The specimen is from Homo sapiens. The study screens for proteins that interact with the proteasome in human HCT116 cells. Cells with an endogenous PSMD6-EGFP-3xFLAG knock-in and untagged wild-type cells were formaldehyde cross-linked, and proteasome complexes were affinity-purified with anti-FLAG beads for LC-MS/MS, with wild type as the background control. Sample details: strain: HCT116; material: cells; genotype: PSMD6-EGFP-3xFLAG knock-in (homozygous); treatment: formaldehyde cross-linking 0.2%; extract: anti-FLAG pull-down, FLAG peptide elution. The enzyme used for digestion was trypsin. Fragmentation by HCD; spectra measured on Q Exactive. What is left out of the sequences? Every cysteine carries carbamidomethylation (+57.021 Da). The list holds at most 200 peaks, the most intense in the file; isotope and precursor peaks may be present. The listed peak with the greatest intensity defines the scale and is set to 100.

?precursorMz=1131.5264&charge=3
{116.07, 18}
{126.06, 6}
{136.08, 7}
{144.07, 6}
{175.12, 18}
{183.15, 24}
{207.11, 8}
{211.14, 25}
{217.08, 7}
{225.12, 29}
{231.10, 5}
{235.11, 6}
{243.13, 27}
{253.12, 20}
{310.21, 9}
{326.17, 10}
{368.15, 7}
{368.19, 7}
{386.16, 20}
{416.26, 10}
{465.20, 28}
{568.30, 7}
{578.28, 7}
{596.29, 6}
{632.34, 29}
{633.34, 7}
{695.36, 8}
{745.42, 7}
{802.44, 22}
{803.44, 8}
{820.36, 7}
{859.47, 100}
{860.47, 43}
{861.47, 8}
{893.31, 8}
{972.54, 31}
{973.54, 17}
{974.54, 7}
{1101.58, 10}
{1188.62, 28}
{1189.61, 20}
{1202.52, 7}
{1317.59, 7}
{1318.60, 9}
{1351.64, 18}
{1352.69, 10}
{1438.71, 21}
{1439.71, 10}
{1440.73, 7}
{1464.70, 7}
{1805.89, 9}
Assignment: (ac)-EVDPLVYNM(ox)SHEDPGNVSYSEIGGLSEQIR - 25%; alternatively other - 75%
Precursor neutral mass: 3391.557 Da
Interpreted peaks: 136.08 is Imm-Y, 144.07 is a1, 175.12 is y1, 183.15 is PL-CO internal, 211.14 is PL internal, 217.08 is SE internal, 243.13 is a2, 253.12 is b2-H2O, 310.21 is PLV internal, 326.17 is DPL internal, 368.15 is b3-H2O, 368.19 is PGNV internal, 386.16 is b3, 416.26 is y3, 465.20 is b4-H2O, 568.30 is a5, 578.28 is b5-H2O, 596.29 is b5, 632.34 is y5, 633.34 is y5 isotope, 695.36 is b6, 745.42 is y6, 802.44 is y7, 803.44 is y7 isotope, 859.47 is y8, 860.47 is y8 isotope, 861.47 is y8 2nd isotope, 972.54 is y9, 973.54 is y9 isotope, 974.54 is y9 2nd isotope, 1101.58 is y10, 1188.62 is y11, 1438.71 is y13, 1439.71 is y13 isotope, 1805.89 is y17